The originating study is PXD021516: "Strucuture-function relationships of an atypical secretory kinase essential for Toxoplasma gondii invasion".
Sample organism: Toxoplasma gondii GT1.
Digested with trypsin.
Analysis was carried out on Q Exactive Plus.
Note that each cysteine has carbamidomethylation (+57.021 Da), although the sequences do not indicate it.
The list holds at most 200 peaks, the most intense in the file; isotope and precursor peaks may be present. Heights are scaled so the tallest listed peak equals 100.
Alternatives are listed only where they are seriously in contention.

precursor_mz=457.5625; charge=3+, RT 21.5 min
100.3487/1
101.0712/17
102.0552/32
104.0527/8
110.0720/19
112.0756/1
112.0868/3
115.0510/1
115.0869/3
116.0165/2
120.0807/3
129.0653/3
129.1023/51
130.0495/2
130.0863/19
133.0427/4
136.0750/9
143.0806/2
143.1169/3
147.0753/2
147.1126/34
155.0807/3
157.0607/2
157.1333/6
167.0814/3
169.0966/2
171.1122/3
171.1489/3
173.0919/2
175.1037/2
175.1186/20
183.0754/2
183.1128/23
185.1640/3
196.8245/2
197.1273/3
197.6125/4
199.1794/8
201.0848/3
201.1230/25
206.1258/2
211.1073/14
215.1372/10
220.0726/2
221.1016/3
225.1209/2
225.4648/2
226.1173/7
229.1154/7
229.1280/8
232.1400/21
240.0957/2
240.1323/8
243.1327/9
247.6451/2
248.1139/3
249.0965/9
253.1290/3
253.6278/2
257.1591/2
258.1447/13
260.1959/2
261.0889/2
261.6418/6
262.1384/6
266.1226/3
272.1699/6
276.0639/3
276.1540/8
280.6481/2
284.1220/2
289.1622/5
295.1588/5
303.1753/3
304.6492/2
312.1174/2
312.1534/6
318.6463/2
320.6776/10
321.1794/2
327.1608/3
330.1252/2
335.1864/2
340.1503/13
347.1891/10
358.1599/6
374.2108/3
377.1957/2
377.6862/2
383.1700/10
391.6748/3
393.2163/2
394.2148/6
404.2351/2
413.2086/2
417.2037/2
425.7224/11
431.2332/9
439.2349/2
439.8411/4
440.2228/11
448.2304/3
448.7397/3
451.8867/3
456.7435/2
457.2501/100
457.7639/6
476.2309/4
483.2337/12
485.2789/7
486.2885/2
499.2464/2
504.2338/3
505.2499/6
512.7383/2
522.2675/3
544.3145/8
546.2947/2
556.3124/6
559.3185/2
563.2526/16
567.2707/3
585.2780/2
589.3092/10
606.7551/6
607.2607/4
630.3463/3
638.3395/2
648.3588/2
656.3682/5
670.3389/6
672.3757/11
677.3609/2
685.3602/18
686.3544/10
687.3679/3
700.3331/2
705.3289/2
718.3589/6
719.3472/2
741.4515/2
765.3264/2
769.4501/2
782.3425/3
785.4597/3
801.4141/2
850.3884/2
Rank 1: KQHQMELEAEK
Confidence: 99%
Elemental formula: C57H95N17O20S
Error: -0.2 ppm
Matched intensity: 34%
Backbone bonds with an ion: 9 of 10
Source protein: Uncharacterized protein (TGGT1_225540, S7UX33)
Location: 96-106
Ion assignments:
imm. Q 101.07
imm. E 102.06
imm. M 104.05
imm. H 110.07
b2-H2O++ 120.08
y1-H2O 129.10
y1-NH3 130.09
y1 147.11
b3++ 197.61
b2-NH3 240.13
b4-NH3++ 253.13
b4-NH3++ 13C 253.63
b2 257.16
y2-H2O 258.14
b4++ 261.64
y2 276.15
y5++ 295.16
internal EAE-H2O 312.12
b5-NH3++ 318.65
b5++ 327.16
internal EAE 330.13
y3 347.19
b3-NH3 377.20
b6-NH3++ 383.17
b6++ 391.67
b3 394.21
b7++ 448.23
precursor-NH3+++ 451.89
y4 476.23
b8-NH3++ 504.23
b4-NH3 505.25
b8++ 512.74
b4 522.27
y5 589.31
y6-H2O 700.33
y6 718.36
b6-NH3 765.33
b6 782.34